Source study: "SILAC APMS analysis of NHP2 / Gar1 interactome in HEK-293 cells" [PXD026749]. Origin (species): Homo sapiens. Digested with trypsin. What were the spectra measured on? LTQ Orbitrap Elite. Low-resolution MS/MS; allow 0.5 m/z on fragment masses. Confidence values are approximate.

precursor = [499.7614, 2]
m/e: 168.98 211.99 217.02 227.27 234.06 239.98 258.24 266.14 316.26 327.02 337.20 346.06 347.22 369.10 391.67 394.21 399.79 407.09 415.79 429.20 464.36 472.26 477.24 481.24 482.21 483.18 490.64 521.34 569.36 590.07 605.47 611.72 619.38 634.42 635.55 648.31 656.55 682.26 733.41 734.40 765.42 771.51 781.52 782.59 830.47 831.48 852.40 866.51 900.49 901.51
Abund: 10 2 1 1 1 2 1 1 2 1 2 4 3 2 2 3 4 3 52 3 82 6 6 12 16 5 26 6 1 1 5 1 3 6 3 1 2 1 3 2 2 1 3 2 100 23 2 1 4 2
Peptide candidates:
1. APSSSPLSSR(+10.01) - likely
Observed mass: 997.508 Da
Fragment ions:
472.26	y4
656.55	y6
830.47	y8
415.79	y8++
464.36	y9++
168.98	b2
490.64	p-H2O++
831.48	y8 isotope